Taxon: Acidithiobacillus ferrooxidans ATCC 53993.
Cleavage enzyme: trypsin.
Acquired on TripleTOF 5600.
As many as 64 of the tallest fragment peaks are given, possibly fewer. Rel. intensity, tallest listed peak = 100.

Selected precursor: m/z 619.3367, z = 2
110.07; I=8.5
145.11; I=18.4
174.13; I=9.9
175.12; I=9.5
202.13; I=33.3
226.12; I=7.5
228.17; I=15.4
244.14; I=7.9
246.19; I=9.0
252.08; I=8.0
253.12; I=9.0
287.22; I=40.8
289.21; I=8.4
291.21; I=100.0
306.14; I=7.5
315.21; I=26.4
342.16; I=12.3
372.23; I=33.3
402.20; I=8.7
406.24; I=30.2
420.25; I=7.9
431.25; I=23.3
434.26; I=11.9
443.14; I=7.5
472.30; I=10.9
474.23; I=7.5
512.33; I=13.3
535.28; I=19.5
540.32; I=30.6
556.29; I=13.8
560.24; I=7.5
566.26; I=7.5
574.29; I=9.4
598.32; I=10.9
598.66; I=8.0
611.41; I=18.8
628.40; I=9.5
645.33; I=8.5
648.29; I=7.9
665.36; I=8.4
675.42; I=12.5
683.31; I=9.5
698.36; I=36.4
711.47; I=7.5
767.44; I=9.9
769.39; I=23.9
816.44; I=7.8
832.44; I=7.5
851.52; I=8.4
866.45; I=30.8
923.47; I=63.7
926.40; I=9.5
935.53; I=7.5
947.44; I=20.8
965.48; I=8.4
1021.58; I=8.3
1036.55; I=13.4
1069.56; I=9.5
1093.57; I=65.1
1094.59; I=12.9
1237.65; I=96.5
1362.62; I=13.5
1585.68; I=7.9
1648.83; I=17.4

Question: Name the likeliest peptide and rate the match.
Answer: (itraq4)-GIGPAYEDK(itraq4)
Confidence in the match: 99%

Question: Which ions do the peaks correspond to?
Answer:
cleaved tag: 145.11
a1: 174.13
b1: 202.13
internal-GPA: 226.12
a2: 287.22
y1: 291.21
b3: 372.23
y2: 406.24
a5: 512.33
y3: 535.28
b5: 540.32
y4: 698.36
y5: 769.39
b7: 832.44
y6: 866.45
y7: 923.47
y8: 1036.55

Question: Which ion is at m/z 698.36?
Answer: At m/z 698.36: y4, corresponding to the last 4 residues (YEDK), charge 1+.

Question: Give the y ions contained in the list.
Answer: y1, y2, y3, y4, y5, y6, y7 and y8.

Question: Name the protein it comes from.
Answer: Adenylosuccinate synthetase (purA, P52151), residues 133 to 141.